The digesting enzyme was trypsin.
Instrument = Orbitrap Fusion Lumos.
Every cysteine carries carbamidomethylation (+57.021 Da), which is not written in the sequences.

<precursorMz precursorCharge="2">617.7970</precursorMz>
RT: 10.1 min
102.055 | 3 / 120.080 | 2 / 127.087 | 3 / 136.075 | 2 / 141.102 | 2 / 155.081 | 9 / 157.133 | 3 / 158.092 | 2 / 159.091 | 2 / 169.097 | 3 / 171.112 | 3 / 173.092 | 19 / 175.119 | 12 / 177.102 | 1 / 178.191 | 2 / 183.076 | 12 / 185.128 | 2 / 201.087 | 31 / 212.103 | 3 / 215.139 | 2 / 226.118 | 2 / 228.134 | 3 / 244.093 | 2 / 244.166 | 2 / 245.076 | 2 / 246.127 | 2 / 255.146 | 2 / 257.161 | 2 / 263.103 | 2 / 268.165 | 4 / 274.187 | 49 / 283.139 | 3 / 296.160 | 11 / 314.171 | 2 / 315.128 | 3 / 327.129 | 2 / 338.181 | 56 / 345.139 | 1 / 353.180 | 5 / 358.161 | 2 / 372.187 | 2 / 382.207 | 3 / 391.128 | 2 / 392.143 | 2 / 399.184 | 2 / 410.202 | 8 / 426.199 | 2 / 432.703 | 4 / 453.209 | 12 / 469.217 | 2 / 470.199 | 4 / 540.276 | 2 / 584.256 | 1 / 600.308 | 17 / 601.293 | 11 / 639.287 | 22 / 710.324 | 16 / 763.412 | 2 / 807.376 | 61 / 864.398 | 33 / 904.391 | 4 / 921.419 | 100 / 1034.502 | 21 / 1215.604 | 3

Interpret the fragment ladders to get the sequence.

The precursor ion (m/z 617.7970, charge 2+) has a neutral mass of 1233.579 Da.

y fragments, read from the C-terminus, starting with one water and one proton (19.018):
y1 175.119: +156.101 = R
y2 338.181: +163.062 = Y
y3 453.209: +115.028 = D
y4 639.287: +186.078 = W
y5 710.324: +71.037 = A
y6 807.376: +97.052 = P
y7 864.398: +57.022 = G
y8 921.419: +57.021 = G
y9 1034.502: +113.083 = L/I
Remainder from the last y ion to MH+: 200.08 = a gap consistent with A + E

The b ions, taken from the N-terminus, build up from a proton (1.007):
b2 201.087: +200.080 = a gap consistent with A + E
b3 314.171: +113.084 = L/I

These steps get as far as [gap 200.080]LGGPAWDYR, leaving the gaps open. I and L are not distinguished.

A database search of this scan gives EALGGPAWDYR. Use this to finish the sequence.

- EA: calculated 200.080, observed 200.080
Its calculated mass is 1233.578 Da, and the precursor gives 1233.579.

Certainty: confident, 99%
Fragment matches:
102.055 → a1
127.087 → internal GP-CO
136.075 → imm Y
141.102 → internal PA-CO
155.081 → internal GP
157.133 → internal AL-CO
158.092 → y1-NH3
159.091 → imm W
169.097 → internal PA
171.112 → internal LG
173.092 → a2
175.119 → y1
183.076 → b2-H2O
185.128 → internal AL
201.087 → b2
212.103 → internal GGP
226.118 → internal GPA
228.134 → internal LGG
283.139 → internal GGPA
296.160 → b3-H2O
314.171 → b3
338.181 → y2
353.180 → b4-H2O
410.202 → b5-H2O
432.703 → y7++
453.209 → y3
470.199 → internal PAWD
639.287 → y4
710.324 → y5
807.376 → y6
864.398 → y7
904.391 → y8-NH3
921.419 → y8
1034.502 → y9